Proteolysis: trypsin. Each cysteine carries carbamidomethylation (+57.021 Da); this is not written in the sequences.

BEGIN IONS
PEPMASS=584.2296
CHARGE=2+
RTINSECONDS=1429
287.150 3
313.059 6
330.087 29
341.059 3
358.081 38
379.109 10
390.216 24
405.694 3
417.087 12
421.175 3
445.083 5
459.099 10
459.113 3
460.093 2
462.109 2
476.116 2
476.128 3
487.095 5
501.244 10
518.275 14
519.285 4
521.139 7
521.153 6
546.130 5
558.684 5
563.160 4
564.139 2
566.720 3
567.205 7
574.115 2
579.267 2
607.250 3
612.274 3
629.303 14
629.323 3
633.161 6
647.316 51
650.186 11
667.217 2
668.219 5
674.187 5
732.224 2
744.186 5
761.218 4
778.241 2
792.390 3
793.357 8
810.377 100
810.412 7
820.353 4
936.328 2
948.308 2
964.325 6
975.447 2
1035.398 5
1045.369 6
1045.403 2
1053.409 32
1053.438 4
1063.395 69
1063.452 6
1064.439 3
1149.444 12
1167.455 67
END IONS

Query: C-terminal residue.
Lysine, K.

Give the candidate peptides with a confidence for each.
- NY[+79.9663]YEQWGK (prob. 99%)

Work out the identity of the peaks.
810.38 -> y6 | 1167.46 -> precursor | 647.32 -> y5 | 358.08 -> b2 | 1053.41 -> y7 | 330.09 -> a2 | 390.22 -> y3 | 629.30 -> y5-H2O | 518.28 -> y4 | 650.19 -> b4 | 501.24 -> y4-NH3 | 793.36 -> y6-NH3 | 521.14 -> b3 | 964.33 -> b6 | 633.16 -> b4-NH3 | 1035.40 -> y7-H2O | 761.22 -> b5-NH3 | 421.18 -> internal YEQ | 607.25 -> internal YEQW | 405.69 -> y6²⁺ | 778.24 -> b5 | 936.33 -> a6

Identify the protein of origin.
Heterogeneous nuclear ribonucleoproteins A2/B1 (HNRNPA2B1, P22626), residues 39 to 46.

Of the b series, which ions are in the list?
b2, b3, b4, b5 and b6.

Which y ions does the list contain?
y3, y4, y5, y6 and y7.

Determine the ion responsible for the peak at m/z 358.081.
The signal at m/z 358.081 corresponds to b2, namely the first 2 residues (NY), charge 1+.